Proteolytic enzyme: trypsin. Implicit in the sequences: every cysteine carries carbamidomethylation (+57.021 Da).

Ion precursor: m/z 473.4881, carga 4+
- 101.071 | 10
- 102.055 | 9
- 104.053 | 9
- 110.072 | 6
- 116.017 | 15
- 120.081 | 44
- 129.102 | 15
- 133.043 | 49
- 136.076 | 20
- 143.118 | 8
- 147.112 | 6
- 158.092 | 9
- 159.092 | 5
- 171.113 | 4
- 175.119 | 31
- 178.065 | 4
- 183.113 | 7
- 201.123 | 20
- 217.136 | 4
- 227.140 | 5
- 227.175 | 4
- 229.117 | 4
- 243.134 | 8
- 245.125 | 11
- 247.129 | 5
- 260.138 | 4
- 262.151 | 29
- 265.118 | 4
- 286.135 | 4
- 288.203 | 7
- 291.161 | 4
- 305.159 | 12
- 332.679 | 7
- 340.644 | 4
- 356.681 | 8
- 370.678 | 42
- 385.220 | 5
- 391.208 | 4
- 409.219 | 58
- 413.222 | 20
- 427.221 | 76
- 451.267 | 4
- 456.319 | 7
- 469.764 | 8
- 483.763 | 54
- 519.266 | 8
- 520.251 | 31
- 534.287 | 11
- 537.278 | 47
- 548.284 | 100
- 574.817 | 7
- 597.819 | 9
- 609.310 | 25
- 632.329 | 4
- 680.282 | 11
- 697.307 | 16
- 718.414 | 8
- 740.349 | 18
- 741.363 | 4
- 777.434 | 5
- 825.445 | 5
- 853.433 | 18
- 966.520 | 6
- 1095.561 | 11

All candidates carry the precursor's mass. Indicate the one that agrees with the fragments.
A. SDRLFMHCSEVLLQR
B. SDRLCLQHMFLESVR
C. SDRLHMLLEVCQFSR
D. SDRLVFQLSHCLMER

Option C: SDRLHMLLEVCQFSR.

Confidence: 0.99
Fragment annotation: {"101.071": "Imm-Q", "102.055": "Imm-E", "104.053": "Imm-M", "110.072": "Imm-H", "120.081": "Imm-F", "133.043": "Imm-C(cam)", "158.092": "y1-NH3", "175.119": "y1", "201.123": "int(EV-CO)", "227.175": "int(LL)", "229.117": "int(EV)", "243.134": "int(LE)", "245.125": "y2-NH3", "260.138": "y4-H2O 2+", "262.151": "y2", "305.159": "b5 2+", "340.644": "y5-NH3 2+", "370.678": "b6 2+", "385.220": "int(DRL)", "391.208": "y3-H2O", "409.219": "y3", "427.221": "b7 2+", "483.763": "b8 2+", "519.266": "y4-H2O", "520.251": "y4-NH3", "537.278": "y4", "548.284": "b9 2+", "597.819": "b10 2+", "609.310": "b5", "680.282": "y5-NH3", "697.307": "y5", "740.349": "b6", "825.445": "a7", "853.433": "b7", "966.520": "b8", "1095.561": "b9"}